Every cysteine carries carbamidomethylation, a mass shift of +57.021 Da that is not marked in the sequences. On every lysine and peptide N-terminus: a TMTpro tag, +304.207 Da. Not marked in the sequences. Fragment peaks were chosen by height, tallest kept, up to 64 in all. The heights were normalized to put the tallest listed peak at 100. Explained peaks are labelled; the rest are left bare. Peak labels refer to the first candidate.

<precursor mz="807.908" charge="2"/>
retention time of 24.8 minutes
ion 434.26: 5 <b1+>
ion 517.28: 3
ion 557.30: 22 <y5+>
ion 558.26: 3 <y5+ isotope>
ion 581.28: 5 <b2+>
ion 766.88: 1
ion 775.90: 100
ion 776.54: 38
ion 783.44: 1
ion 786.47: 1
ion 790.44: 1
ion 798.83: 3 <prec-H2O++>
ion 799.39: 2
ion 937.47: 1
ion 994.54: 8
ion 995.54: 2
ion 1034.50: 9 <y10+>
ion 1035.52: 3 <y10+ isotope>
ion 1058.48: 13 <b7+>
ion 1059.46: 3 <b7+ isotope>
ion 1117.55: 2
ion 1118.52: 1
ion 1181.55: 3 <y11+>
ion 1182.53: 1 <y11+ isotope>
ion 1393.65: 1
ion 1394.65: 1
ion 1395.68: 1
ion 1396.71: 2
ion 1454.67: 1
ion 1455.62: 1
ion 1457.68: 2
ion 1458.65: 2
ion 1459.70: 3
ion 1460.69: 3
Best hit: EM[+15.9949]PPGPEPPTSR - 0.90
Modified residues: oxidation on M2; Chemical formula: C63[13C]7H112N16[15N]2O23S; Monoisotopic mass: 1613.8044 Da; Explained intensity: 28%; Cleavages seen: 3 of 11; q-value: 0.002; Protein: Docking protein 3 (DOK3, Q7L591)

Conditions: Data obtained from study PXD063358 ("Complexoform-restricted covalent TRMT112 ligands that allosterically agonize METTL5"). The sample analysed here came from Homo sapiens. Conditions of this sample: strain: Ramos; material: cells; extract: streptavidin enrichment of probe-labelled proteins (protein-directed ABPP); method: TMT multiplex, MS3, Orbitrap; multiplexed conditions: DMSO or competitors FWG-1A, FWG-1B, FWG-2A, FWG-2B (50 µM, 3 h) followed by alkyne probes FWG-3A, FWG-3B, FWG-4A, FWG-4B (10 µM, 1 h); fraction: 04. The peptides result from digestion with trypsin. Fragmentation was done with CID. Low-resolution MS/MS; allow 0.5 m/z on fragment masses.